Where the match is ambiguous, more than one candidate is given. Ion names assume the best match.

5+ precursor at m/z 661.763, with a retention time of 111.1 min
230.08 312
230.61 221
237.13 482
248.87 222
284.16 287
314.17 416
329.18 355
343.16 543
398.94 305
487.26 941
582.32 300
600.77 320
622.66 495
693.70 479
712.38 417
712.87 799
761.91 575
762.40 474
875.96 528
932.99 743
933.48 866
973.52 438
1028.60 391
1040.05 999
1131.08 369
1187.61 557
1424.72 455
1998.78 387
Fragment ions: y2 +ER[+10.0083] at 314.17, y8 at 973.52, y8^2 at 487.26, y10 +VD at 1187.61, y12^2 +HV at 712.38, y13^2 +V at 761.91, y15^2 +DI at 875.96, y16^2 +N at 932.99, y18^2 +TI at 1040.05, y18^3 at 693.70, internal ND at 230.08, internal VH at 237.13, internal TNI at 329.18, internal IND at 343.16
Ranked matches: {"IVLATNIAETSITINDIVHVVDSGLHK[+8.0142]EER[+10.0083]": "90%"}
Modifications: a heavy SILAC label on K27 and a heavy SILAC label on R30
Chemical formula: C131[13C]12H240N34[15N]6O48
Theoretical neutral mass: 3303.7793 Da
Matched intensity: 57%
Cleavages seen: 8 of 29
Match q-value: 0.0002

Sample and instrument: The sample originates from Homo sapiens. The study identifies proteins bound to the translation initiation factor eIF4A1 in HEK293 cells. Lysates from unlabelled naive cells and heavy-labelled cells expressing SBP-tagged eIF4A1 were subjected to streptavidin pulldown and pooled for a single SILAC LC-MS/MS analysis. Sample conditions: strain: HEK293; material: cells; extract: streptavidin pulldown; silac mix: light naive cells vs heavy SBP-tagged eIF4A1-expressing cells. For digestion, trypsin was used. Recorded on Q Exactive.